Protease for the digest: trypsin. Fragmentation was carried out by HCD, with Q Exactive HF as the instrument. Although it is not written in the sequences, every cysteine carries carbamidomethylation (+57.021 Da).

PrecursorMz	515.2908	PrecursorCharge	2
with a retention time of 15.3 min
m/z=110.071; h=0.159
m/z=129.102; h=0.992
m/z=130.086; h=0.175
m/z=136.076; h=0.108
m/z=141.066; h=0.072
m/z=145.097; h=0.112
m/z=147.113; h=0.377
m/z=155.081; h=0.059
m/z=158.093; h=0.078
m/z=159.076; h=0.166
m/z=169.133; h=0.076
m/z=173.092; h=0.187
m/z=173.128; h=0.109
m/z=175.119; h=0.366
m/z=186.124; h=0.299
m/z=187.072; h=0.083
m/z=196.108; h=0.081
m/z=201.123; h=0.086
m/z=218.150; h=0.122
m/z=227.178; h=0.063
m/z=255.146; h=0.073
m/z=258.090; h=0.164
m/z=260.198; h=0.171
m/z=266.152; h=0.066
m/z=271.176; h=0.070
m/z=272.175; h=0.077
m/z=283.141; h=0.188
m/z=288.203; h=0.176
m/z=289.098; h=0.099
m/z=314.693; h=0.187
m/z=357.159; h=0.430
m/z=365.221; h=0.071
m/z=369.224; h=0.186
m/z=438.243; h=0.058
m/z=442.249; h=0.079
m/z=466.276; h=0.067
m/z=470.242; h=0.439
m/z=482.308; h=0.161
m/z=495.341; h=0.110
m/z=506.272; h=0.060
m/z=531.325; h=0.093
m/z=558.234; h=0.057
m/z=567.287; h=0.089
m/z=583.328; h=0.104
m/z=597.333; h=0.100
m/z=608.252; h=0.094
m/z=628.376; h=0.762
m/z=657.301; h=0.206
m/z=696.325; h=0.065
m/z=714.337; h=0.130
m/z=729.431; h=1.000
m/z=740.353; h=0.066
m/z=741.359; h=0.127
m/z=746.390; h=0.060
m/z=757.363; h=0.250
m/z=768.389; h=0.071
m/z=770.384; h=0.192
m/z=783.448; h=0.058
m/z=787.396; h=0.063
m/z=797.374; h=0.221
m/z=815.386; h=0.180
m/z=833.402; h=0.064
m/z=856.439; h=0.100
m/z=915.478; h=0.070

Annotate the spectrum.
729.431 (y6), 129.102 (y1-H2O), 470.242 (internal PCVI), 357.159 (internal PCV), 147.113 (y1), 657.301 (b6), 770.384 (b7), 283.141 (b3-H2O), 130.086 (y1-NH3), 260.198 (y2), 583.328 (internal PCVII), 365.221 (y6++), 558.234 (b5)

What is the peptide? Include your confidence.
DGKPCVIIK
Confidence: 99%

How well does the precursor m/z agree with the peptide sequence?
theoretical_mz=515.2917; error=-1.8 ppm.

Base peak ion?
It is y6 at m/z 729.431: the last 6 residues (PCVIIK), charge 1+.

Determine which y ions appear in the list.
y1, y2 and y6.

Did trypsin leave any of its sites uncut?
Missed cleavages: none.